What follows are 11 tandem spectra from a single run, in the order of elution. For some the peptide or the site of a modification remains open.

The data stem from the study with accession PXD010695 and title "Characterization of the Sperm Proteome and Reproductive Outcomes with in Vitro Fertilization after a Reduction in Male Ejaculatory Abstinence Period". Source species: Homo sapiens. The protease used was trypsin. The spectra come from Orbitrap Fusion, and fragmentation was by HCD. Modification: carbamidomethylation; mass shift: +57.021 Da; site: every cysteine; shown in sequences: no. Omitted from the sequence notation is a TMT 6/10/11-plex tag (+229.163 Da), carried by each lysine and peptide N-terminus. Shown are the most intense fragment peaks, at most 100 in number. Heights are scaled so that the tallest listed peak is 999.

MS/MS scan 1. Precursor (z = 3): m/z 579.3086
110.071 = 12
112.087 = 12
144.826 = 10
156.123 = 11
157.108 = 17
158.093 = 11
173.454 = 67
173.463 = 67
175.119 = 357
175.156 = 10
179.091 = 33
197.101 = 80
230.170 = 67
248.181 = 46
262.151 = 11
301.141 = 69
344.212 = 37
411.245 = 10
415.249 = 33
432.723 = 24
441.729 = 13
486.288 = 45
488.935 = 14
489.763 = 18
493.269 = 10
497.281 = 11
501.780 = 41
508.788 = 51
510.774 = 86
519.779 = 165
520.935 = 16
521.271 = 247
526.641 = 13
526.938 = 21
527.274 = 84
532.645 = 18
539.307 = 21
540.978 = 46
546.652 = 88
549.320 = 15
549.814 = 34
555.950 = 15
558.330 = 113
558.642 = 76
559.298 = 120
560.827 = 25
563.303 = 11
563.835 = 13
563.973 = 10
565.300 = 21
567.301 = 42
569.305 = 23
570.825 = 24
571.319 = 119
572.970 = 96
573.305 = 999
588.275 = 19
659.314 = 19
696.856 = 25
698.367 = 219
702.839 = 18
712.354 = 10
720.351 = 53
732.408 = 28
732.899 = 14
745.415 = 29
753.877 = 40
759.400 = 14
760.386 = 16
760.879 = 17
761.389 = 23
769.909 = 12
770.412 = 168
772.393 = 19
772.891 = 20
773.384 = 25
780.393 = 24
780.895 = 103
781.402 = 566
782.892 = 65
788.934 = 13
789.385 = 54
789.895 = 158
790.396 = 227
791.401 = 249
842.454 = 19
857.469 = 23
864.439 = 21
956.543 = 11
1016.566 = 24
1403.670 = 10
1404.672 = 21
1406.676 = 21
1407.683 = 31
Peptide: NAAPDKAPGSGDR, carrying a sodium ion in place of a proton (+21.982 Da) at an undetermined site
Chance of being right: 0.90
Could also be: none in contention
Protein's organism: Homo sapiens
Peak identities:
  175.119 y1
  588.275 y6
  659.314 y7
  1016.566 y8
  508.788 y8++
  696.856 y12++
  344.212 b1
  415.249 b2
  486.288 b3
  720.351 b5
  539.307 b6++
  781.402 b12++
  157.108 y1-H2O
  158.093 y1-NH3
  772.393 b12-H2O++
  772.891 b12-NH3++
  573.305 p-H2O+++
  112.087 imm(R-NH3)
  230.170 whole tag

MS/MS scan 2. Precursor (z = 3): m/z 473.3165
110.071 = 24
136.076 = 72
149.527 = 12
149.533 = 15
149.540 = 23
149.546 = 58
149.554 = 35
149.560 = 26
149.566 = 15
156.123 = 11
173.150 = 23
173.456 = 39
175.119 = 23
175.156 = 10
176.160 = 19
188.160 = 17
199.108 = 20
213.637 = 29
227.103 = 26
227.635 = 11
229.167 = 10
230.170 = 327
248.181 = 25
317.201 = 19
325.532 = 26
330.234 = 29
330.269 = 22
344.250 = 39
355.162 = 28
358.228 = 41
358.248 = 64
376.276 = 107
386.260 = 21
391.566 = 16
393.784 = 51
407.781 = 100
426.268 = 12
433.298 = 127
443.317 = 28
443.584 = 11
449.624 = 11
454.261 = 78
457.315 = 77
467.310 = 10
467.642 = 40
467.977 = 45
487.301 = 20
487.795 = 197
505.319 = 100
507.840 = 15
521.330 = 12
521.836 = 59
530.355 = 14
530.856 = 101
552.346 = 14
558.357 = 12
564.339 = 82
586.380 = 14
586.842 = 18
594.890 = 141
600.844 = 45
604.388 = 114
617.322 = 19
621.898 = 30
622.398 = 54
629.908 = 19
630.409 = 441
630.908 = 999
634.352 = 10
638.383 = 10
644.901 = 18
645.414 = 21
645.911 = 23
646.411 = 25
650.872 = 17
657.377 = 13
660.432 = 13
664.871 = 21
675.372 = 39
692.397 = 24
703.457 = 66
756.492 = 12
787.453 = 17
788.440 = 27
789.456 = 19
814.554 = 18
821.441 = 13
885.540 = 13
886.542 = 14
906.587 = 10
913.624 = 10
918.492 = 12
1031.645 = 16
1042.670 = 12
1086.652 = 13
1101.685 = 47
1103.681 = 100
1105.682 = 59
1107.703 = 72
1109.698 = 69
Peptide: GAKVVEK
Chance of being right: 0.95
Could also be: none in contention
Formula: C56[13C]12H119N12[15N]3O16
Peak identities:
  376.276 y1
  505.319 y2
  604.388 y3
  703.457 y4
  530.856 y5++
  358.228 b2
  358.248 b3++
  814.554 b4
  407.781 b4++
  913.624 b5
  457.315 b5++
  1042.670 b6
  521.836 b6++
  586.380 y3-H2O
  330.234 a2
  467.310 p-H2O+++
  467.642 p-NH3+++
  230.170 whole tag
  467.977 p-NH3+++ 13C

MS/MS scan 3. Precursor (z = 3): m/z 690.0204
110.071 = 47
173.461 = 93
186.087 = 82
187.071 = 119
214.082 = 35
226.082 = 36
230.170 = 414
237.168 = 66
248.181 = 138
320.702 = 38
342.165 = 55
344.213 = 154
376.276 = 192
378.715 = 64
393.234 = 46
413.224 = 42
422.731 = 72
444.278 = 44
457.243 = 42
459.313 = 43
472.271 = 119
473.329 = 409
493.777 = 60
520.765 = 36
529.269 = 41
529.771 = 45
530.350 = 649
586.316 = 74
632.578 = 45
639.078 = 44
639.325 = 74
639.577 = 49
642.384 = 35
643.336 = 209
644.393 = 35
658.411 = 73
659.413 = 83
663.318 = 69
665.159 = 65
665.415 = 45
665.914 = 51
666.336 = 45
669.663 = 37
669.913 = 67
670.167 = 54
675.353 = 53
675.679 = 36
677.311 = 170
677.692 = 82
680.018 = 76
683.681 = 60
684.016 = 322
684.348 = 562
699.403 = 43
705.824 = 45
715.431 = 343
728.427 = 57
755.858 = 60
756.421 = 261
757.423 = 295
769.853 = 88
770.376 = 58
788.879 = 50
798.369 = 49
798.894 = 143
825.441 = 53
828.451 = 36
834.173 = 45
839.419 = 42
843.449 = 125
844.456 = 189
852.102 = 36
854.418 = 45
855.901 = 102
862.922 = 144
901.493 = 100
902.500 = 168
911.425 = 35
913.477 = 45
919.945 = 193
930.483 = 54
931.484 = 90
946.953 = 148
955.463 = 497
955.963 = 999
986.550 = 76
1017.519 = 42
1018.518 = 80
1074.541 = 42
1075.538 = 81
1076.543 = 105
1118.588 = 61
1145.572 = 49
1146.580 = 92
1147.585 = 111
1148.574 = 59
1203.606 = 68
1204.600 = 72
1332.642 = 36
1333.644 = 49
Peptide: NQGGGLSSSGAGEGQGPK with a sodium ion in place of a proton (+21.982 Da); the site is not settled
Chance of being right: 0.90
Could also be: none in contention
Protein's organism: Homo sapiens
Peak identities:
  376.276 y1
  473.329 y2
  237.168 y2++
  530.350 y3
  658.411 y4
  715.431 y5
  770.376 y15++
  798.894 y16++
  862.922 y17++
  344.213 b1
  472.271 b2
  586.316 b4
  643.336 b5
  756.421 b6
  843.449 b7
  930.483 b8
  1017.519 b9
  1074.541 b10
  1145.572 b11
  854.418 y17-NH3++
  825.441 b7-H2O
  444.278 a2
  728.427 a6
  684.016 p-H2O+++
  684.348 p-NH3+++
  186.087 internal GAG
  230.170 whole tag

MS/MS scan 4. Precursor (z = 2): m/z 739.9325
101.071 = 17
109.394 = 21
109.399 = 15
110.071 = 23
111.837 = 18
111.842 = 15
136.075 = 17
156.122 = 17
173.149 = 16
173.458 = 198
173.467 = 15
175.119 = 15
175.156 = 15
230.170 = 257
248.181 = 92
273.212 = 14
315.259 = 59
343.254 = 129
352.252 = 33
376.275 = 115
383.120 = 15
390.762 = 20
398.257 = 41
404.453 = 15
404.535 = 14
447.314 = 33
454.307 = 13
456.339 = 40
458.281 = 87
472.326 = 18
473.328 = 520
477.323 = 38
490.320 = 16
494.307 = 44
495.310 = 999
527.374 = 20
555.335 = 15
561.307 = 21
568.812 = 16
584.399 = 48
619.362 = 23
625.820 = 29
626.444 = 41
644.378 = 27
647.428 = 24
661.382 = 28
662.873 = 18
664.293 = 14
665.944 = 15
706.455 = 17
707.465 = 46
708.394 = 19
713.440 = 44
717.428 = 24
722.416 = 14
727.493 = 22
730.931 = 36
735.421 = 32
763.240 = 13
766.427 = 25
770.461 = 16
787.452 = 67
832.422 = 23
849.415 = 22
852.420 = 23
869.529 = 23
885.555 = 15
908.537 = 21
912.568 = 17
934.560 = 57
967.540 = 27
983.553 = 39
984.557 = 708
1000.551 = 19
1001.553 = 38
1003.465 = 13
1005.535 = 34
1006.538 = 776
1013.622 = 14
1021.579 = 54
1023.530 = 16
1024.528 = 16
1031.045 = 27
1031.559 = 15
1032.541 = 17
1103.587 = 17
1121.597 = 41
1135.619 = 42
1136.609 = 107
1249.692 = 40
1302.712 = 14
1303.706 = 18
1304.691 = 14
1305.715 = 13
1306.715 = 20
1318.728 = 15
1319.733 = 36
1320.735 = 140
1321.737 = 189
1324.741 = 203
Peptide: ILQEGVDPK and a sodium ion in place of a proton (+21.982 Da), position not fixed by the fragments
Chance of being right: 0.90
Could also be: none in contention
Protein's organism: Homo sapiens
Peak identities:
  376.275 y1
  473.328 y2
  766.427 y5
  1023.530 y7
  1136.609 y8
  568.812 y8++
  343.254 b1
  456.339 b2
  584.399 b3
  713.440 b4
  770.461 b5
  869.529 b6
  1006.538 b7
  1103.587 b8
  315.259 a1
  730.931 p-H2O++
  101.071 imm(Q)
  230.170 whole tag
  1024.528 y7 13C

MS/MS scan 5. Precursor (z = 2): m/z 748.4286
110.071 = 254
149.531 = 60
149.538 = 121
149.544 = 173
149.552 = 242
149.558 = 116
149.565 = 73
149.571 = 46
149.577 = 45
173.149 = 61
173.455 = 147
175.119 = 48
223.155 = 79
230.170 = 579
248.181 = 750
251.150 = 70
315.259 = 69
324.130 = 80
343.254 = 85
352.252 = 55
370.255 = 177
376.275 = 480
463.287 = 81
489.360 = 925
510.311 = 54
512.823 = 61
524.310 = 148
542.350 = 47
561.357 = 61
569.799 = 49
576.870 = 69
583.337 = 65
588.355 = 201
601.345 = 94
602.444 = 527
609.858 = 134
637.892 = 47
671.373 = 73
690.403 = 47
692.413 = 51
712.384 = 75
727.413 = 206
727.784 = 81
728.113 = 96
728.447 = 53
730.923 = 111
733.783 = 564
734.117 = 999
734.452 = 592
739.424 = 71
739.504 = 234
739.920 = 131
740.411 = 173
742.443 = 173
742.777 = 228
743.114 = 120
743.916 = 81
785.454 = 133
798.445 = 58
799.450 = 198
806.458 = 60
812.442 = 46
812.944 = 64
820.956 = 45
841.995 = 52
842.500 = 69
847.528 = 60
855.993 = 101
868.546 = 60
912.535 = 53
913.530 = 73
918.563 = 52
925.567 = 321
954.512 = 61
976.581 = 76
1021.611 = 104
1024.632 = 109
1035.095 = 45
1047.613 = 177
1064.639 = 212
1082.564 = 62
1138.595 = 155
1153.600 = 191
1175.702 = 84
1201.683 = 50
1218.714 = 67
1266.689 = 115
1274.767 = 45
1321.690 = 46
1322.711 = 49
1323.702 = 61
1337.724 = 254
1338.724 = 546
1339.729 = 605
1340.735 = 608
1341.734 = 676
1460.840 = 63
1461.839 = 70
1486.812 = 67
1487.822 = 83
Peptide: LAQLEENAK plus a sodium ion in place of a proton (+21.982 Da), site not determined
Chance of being right: 0.40
Could also be: none in contention
Peak identities:
  376.275 y1
  561.357 y3
  690.403 y4
  954.512 y6
  1082.564 y7
  1153.600 y8
  343.254 b1
  542.350 b3
  806.458 b5
  315.259 a1
  739.424 p-H2O++
  739.920 p-NH3++
  230.170 whole tag

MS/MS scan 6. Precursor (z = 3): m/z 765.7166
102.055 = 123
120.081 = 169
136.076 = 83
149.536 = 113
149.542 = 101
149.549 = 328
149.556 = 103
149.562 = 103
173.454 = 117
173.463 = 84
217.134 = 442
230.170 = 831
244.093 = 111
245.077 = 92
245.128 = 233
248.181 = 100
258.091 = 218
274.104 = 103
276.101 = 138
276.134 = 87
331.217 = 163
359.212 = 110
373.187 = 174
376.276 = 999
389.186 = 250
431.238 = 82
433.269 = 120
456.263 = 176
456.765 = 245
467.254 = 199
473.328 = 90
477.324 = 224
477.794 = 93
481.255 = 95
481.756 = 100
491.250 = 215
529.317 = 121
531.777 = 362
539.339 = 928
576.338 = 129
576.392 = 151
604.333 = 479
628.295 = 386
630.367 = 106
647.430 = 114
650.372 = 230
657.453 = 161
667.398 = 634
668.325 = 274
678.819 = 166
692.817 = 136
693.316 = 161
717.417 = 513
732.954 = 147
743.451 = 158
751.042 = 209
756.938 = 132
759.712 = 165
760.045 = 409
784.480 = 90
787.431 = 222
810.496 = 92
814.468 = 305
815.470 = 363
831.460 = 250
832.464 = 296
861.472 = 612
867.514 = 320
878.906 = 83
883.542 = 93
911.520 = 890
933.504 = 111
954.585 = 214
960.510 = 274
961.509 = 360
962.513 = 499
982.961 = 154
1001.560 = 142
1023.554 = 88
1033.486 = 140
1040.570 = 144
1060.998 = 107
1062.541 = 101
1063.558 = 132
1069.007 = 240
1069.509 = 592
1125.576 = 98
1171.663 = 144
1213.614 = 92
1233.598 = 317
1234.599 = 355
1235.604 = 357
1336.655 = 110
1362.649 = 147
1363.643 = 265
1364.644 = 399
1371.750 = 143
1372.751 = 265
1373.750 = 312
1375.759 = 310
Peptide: TCLLNETGDEPFQYK, carrying a sodium ion in place of a proton (+21.982 Da) at an undetermined site
Chance of being right: 0.90
Could also be: none in contention
Protein's organism: Homo sapiens
Peak identities:
  376.276 y1
  539.339 y2
  667.398 y3
  814.468 y4
  911.520 y5
  456.263 y5++
  1062.541 y6
  531.777 y6++
  1234.599 y8
  668.325 y9++
  982.961 y14++
  331.217 b1
  491.250 b2
  604.333 b3
  717.417 b4
  831.460 b5
  960.510 b6
  1233.598 b9
  650.372 y3-NH3
  576.338 a3
  759.712 p-H2O+++
  760.045 p-NH3+++
  274.104 internal TGD
  373.187 internal PFQ
  102.055 imm(E)
  120.081 imm(F)
  136.076 imm(Y)
  230.170 whole tag
  1235.604 y8 13C

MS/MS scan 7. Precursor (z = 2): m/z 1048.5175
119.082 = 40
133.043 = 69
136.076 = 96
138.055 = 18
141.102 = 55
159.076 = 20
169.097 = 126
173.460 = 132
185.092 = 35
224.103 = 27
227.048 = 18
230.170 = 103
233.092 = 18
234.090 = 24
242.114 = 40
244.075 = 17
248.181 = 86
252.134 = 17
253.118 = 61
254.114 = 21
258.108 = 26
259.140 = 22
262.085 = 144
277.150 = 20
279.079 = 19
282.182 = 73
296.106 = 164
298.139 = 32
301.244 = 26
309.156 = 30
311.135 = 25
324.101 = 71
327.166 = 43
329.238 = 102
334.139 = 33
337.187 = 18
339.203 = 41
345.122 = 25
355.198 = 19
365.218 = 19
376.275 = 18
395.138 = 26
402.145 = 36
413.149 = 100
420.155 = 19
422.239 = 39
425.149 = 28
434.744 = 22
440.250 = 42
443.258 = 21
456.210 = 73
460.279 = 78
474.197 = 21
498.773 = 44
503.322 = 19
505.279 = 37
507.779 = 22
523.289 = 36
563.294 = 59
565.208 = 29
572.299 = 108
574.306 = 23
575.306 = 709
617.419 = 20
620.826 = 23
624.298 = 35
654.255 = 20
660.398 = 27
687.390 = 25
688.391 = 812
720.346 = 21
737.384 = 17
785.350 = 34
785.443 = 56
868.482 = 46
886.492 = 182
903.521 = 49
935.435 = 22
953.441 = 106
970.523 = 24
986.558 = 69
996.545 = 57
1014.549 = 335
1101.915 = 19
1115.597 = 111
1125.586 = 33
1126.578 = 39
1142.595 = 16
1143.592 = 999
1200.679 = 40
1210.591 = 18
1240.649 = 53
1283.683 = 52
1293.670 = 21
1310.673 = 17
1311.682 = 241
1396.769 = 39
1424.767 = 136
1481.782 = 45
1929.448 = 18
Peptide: VMDLPTQEPALGTTCYA
Chance of being right: 0.99
Could also be: none in contention
Formula: C88[13C]4H147N20[15N]O30S2
Protein's organism: Homo sapiens
Peak identities:
  253.118 y2
  413.149 y3
  785.350 y7
  953.441 y9
  329.238 b1
  460.279 b2
  575.306 b3
  688.391 b4
  785.443 b5
  886.492 b6
  1014.549 b7
  1143.592 b8
  1240.649 b9
  1311.682 b10
  1424.767 b11
  1481.782 b12
  395.138 y3-H2O
  654.255 y6-H2O
  935.435 y9-H2O
  868.482 b6-H2O
  996.545 b7-H2O
  1125.586 b8-H2O
  1293.670 b10-H2O
  301.244 a1
  660.398 a4
  986.558 a7
  1115.597 a8
  1283.683 a10
  1396.769 a11
  141.102 internal PA-CO
  159.076 internal GT
  169.097 internal PA
  234.090 internal TC-CO
  244.075 internal TC-H2O
  258.108 internal QE
  262.085 internal TC
  282.182 internal PAL
  296.106 internal CY-CO
  298.139 internal EPA
  309.156 internal PTQ-H2O
  324.101 internal CY
  327.166 internal PTQ
  339.203 internal PALG
  420.155 internal GTTC
  425.149 internal TCY
  440.250 internal LPTQ
  456.210 internal PTQE
  624.298 internal PTQEPA
  133.043 imm(C(cam))
  136.076 imm(Y)
  230.170 whole tag

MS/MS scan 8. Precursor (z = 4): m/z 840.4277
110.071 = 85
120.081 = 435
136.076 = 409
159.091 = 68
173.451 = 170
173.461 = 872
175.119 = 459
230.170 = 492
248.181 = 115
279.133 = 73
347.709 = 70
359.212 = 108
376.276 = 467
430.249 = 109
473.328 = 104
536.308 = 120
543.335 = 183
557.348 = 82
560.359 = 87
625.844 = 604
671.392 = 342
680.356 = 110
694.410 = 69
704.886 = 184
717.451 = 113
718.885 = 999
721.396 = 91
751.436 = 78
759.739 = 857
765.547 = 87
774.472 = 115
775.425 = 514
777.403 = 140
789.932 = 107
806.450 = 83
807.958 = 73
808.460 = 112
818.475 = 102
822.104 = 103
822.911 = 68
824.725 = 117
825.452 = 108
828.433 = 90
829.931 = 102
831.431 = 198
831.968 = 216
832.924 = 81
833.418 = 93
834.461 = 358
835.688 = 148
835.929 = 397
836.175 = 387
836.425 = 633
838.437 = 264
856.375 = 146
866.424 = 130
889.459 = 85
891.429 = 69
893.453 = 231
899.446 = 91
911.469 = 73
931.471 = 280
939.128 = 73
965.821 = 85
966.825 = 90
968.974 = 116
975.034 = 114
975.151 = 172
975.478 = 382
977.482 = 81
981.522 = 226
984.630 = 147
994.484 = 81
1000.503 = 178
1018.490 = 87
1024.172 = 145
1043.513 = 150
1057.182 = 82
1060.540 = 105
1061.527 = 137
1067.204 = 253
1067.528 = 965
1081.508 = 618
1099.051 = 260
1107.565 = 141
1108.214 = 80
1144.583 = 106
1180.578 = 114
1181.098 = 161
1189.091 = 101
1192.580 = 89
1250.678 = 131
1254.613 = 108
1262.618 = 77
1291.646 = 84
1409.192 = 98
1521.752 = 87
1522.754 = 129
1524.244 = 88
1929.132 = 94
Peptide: EALQYFYFLRDEKDSQGENMFLR via the M+1 peak
Chance of being right: 0.99
Could also be: none in contention
Formula: C147[13C]8H231N35[15N]2O44S
Protein's organism: Homo sapiens
Peak identities:
  175.119 y1
  680.356 y5
  866.424 y7
  994.484 y8
  1081.508 y9
  777.403 y11++
  899.446 y13++
  977.482 y14++
  1107.565 y16++
  1189.091 y17++
  1262.618 y18++
  939.128 y20+++
  1000.503 y22+++
  359.212 b1
  430.249 b2
  543.335 b3
  671.392 b4
  834.461 b5
  981.522 b6
  1144.583 b7
  1291.646 b8
  838.437 b11++
  721.396 b13+++
  759.739 b14+++
  831.431 b16+++
  893.453 b18+++
  931.471 b19+++
  975.151 b20+++
  1024.172 b21+++
  832.924 y12-H2O++
  833.418 y12-NH3++
  968.974 y14-NH3++
  1099.051 y16-NH3++
  1180.578 y17-NH3++
  829.931 b11-NH3++
  835.688 p-H2O++++
  835.929 p-NH3++++
  120.081 imm(F)
  136.076 imm(Y)
  230.170 whole tag
  836.175 p-NH3++++ 13C
  836.425 p-NH3++++ 13C2
  975.478 b20+++ 13C

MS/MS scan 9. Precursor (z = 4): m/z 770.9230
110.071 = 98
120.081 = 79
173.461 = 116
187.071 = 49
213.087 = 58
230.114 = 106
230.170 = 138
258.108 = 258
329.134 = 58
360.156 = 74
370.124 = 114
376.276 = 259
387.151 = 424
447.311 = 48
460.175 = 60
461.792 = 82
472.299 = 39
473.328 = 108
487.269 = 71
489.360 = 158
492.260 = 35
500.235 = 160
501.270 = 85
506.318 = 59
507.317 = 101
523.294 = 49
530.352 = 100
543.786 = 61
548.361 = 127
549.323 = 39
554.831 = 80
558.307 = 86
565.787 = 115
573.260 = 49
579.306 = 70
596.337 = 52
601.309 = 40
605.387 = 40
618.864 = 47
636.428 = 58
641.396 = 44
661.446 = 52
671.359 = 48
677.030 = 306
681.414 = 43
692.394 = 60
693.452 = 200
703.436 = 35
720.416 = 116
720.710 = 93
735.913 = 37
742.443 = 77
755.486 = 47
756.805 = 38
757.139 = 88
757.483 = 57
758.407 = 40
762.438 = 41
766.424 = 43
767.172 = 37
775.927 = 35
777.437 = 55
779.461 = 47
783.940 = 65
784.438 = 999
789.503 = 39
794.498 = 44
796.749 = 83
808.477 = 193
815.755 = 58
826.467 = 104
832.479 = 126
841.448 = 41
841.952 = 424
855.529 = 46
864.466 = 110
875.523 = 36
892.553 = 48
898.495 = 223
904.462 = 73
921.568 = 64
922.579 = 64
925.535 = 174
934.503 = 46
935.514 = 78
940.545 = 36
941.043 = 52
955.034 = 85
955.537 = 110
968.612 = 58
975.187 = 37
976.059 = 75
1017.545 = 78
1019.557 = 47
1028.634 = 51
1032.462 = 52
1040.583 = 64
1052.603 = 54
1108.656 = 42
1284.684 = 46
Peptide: YIVN(deam)GSHEANKLQDMLDGFIK
Chance of being right: 0.99
Could also be: none in contention
Formula: C130[13C]12H225N30[15N]3O40S
Protein's organism: Homo sapiens
Peak identities:
  376.276 y1
  489.360 y2
  636.428 y3
  693.452 y4
  808.477 y5
  921.568 y6
  1052.603 y7
  940.545 y12++
  976.059 y13++
  1040.583 y14++
  506.318 b2
  605.387 b3
  720.416 b4
  777.437 b5
  864.466 b6
  501.270 b7++
  565.787 b8++
  601.309 b9++
  558.307 b11+++
  677.030 b14+++
  720.710 b15+++
  758.407 b16+++
  796.749 b17+++
  815.755 b18+++
  492.260 b7-H2O++
  766.424 p-H2O++++
  110.071 imm(H)
  120.081 imm(F)
  230.170 whole tag
  922.579 y6 13C
  941.043 y12++ 13C

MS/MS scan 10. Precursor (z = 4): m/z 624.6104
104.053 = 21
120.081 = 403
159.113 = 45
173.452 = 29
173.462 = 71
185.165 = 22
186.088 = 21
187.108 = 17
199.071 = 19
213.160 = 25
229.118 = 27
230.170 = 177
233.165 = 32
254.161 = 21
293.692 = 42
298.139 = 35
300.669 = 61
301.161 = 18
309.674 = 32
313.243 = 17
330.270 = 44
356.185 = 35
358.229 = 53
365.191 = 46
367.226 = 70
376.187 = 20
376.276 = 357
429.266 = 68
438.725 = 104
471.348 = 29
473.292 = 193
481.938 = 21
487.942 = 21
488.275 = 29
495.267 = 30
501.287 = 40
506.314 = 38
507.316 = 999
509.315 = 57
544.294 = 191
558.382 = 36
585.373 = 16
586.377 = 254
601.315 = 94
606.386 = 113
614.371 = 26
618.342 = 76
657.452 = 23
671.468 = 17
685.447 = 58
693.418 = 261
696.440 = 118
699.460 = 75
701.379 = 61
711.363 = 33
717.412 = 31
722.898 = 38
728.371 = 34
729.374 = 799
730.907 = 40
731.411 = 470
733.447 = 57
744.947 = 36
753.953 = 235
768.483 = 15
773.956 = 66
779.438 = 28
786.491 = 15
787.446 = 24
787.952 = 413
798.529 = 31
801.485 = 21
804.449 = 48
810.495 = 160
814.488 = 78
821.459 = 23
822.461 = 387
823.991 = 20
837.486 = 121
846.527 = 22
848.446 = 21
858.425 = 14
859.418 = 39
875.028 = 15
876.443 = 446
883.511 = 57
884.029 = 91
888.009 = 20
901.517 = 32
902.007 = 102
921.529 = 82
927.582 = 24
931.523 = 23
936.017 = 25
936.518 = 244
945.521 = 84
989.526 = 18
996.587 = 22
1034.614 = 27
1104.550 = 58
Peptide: QAN(deam)GQFIDKLVESVMK
Chance of being right: 0.99
Could also be: none in contention
Formula: C103[13C]12H190N23[15N]3O32S
Protein's organism: Homo sapiens
Peak identities:
  376.276 y1
  507.316 y2
  254.161 y2++
  606.386 y3
  693.418 y4
  822.461 y5
  921.529 y6
  1034.614 y7
  696.440 y8++
  753.953 y9++
  810.495 y10++
  884.029 y11++
  358.229 b1
  429.266 b2
  544.294 b3
  601.315 b4
  729.374 b5
  876.443 b6
  989.526 b7
  1104.550 b8
  731.411 b9++
  787.952 b10++
  837.486 b11++
  902.007 b12++
  945.521 b13++
  804.449 y5-H2O
  744.947 y9-H2O++
  801.485 y10-H2O++
  875.028 y11-H2O++
  711.363 b5-H2O
  858.425 b6-H2O
  859.418 b6-NH3
  722.898 b9-NH3++
  779.438 b10-NH3++
  936.518 b13-H2O++
  701.379 a5
  848.446 a6
  159.113 internal SV-CO
  185.165 internal LV-CO
  186.088 internal GQ
  187.108 internal SV
  213.160 internal LV
  229.118 internal ID
  376.187 internal FID
  471.348 internal KL
  473.292 internal DK
  586.377 internal IDK
  685.447 internal DKLV
  699.460 internal IDKL
  733.447 internal FIDK
  104.053 imm(M)
  120.081 imm(F)
  230.170 whole tag

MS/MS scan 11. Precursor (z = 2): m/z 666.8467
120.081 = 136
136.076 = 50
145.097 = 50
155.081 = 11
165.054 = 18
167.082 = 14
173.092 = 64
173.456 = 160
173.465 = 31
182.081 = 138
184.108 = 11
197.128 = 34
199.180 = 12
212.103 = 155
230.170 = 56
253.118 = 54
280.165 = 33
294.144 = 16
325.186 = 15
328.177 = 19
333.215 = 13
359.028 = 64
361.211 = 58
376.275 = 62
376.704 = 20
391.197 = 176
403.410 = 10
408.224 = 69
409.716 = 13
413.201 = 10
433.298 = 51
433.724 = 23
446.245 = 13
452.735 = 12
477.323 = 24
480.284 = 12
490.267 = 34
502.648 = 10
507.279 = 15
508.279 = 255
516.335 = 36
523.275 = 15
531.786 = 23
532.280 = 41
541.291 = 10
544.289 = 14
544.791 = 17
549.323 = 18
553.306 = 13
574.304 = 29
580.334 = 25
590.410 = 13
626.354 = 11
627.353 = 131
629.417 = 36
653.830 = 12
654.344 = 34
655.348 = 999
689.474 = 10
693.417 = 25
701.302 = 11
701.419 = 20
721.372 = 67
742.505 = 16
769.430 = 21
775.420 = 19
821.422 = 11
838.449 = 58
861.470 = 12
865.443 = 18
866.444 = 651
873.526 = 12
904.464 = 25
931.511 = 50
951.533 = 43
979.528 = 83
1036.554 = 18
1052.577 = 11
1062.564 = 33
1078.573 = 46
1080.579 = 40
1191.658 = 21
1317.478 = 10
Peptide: MFFPNLTAY
Chance of being right: 0.99
Could also be: none in contention
Formula: C62[13C]4H94N11[15N]O15S
Protein's organism: Homo sapiens
Peak identities:
  182.081 y1
  253.118 y2
  361.211 b1
  508.279 b2
  655.348 b3
  866.444 b5
  979.528 b6
  1080.579 b7
  490.267 b2-H2O
  1062.564 b7-H2O
  333.215 a1
  480.284 a2
  627.353 a3
  838.449 a5
  951.533 a6
  1052.577 a7
  145.097 internal TA-CO
  155.081 internal TA-H2O
  173.092 internal TA
  184.108 internal PN-CO
  212.103 internal PN
  325.186 internal PNL
  120.081 imm(F)
  136.076 imm(Y)
  230.170 whole tag